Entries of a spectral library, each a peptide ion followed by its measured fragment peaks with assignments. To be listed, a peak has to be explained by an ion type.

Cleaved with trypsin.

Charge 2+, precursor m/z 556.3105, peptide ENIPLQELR
BEGIN PEAKS
755.440:1.000 [y6]
244.093:0.508 [b2]
226.082:0.377 [b2-H2O]
175.119:0.165 [y1]
545.305:0.158 [y4]
658.388:0.137 [y5]
288.203:0.122 [y2]
378.223:0.120 [y6 2+]
183.149:0.101 [int IP-CO]
216.098:0.069 [a2]
339.203:0.052 [int PLQ]
417.246:0.051 [y3]
868.519:0.048 [y7]
227.066:0.046 [b2-NH3]
738.412:0.045 [y6-NH3]
211.144:0.045 [int IP]
468.244:0.044 [int PLQE]
528.283:0.026 [y4-NH3]
158.092:0.023 [y1-NH3]
581.327:0.020 [int PLQEL]
339.166:0.018 [b3-H2O]
271.176:0.017 [y2-NH3]
737.429:0.016 [y6-H2O]
357.175:0.015 [b3]
258.108:0.014 [int QE]
371.192:0.013 [int LQE]
527.298:0.012 [y4-H2O]
END PEAKS
Match confidence: almost certain, 99%

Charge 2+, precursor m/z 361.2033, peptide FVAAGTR
BEGIN PEAKS
120.081:1.000 [imm(F)]
475.262:0.839 [y5]
219.149:0.542 [a2]
175.119:0.280 [y1]
404.225:0.125 [y4]
158.092:0.116 [y1-NH3]
574.330:0.102 [y6]
247.144:0.084 [b2]
316.161:0.070 [y3-NH3]
333.188:0.065 [y3]
458.235:0.043 [y5-NH3]
259.139:0.037 [y2-NH3]
387.198:0.029 [y4-NH3]
171.113:0.026 [int VA]
143.081:0.025 [int AA]
143.118:0.024 [int VA-CO]
159.076:0.023 [int GT]
457.249:0.022 [y5-H2O]
318.180:0.016 [b3]
131.081:0.013 [int GT-CO]
446.235:0.012 [b5]
200.102:0.011 [int AAG]
END PEAKS
Match confidence: almost certain, 99%

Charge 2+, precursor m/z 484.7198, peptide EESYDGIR
BEGIN PEAKS
345.224:1.000 [y3]
136.076:0.686 [imm(Y)]
460.251:0.684 [y4]
710.346:0.507 [y6]
175.119:0.420 [y1]
223.107:0.377 [int SY-CO]
623.314:0.254 [y5]
231.098:0.249 [a2]
241.082:0.210 [b2-H2O]
251.102:0.085 [int SY]
158.092:0.076 [y1-NH3]
259.093:0.074 [b2]
443.226:0.070 [y4-NH3]
328.114:0.068 [b3-H2O]
143.118:0.050 [int GI-CO]
328.198:0.049 [y3-NH3]
442.239:0.041 [y4-H2O]
279.099:0.039 [int YD]
288.203:0.038 [y2]
171.112:0.029 [int GI]
693.327:0.028 [y6-NH3]
692.333:0.026 [y6-H2O]
423.150:0.021 [int SYDG]
366.130:0.021 [int SYD]
821.371:0.021 [y7-H2O]
271.176:0.021 [y2-NH3]
336.119:0.019 [int YDG]
605.307:0.019 [y5-H2O]
839.386:0.016 [y7]
157.109:0.016 [y1-H2O]
END PEAKS
Match confidence: almost certain, 99%